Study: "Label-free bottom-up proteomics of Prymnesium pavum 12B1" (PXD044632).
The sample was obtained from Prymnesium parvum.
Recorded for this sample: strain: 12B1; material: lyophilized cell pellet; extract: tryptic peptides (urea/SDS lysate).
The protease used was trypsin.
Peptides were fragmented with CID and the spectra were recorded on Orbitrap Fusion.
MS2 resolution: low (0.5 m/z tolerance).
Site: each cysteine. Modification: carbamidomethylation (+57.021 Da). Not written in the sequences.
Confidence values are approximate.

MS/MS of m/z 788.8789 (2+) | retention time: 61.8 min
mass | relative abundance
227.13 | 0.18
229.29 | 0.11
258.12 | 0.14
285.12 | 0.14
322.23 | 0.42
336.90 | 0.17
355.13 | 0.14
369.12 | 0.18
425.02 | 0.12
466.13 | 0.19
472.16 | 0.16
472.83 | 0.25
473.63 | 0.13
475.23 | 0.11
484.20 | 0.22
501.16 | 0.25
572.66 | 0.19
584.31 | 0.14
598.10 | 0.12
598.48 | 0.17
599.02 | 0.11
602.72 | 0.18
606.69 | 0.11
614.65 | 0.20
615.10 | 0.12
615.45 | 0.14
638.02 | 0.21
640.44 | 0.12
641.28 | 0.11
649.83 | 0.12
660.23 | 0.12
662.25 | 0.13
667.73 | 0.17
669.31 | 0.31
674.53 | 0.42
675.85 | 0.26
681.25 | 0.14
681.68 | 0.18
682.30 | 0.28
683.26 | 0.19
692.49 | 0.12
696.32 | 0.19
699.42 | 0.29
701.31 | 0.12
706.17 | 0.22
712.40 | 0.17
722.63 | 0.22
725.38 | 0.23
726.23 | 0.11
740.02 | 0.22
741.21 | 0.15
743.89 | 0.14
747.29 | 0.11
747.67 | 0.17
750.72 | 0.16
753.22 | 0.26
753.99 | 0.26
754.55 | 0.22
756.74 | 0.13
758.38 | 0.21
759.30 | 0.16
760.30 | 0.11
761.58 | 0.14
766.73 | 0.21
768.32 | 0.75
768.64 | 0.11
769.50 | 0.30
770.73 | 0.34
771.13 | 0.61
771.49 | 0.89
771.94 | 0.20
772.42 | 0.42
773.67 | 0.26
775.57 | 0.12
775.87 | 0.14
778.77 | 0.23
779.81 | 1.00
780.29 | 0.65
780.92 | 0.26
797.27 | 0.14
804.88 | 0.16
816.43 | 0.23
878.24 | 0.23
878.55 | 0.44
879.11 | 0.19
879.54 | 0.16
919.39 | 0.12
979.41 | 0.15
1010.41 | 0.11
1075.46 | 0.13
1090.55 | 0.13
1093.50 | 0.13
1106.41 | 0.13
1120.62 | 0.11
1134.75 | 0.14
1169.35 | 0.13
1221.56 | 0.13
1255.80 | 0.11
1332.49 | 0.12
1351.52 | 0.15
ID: LLEQNTSPQEDFR (prob. 0.99)
Mods: none
Chemical formula: C67H105N19O25
Theoretical neutral mass: 1575.7529 Da
Error: -6.1 ppm
Intensity explained: 20%
Cleavages seen: 6 of 12
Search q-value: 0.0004
Fragment ions:
ion	m/z
b_2	227.13
y_2	322.23
b_4	484.20
b_5	598.48
b_6-NH3	682.30
b_6	699.42
b_7-H2O	768.32
parent-H2O 2+	779.81
y_7	878.55
y_8	979.41
y_9	1093.50
y_10	1221.56
b_11	1255.80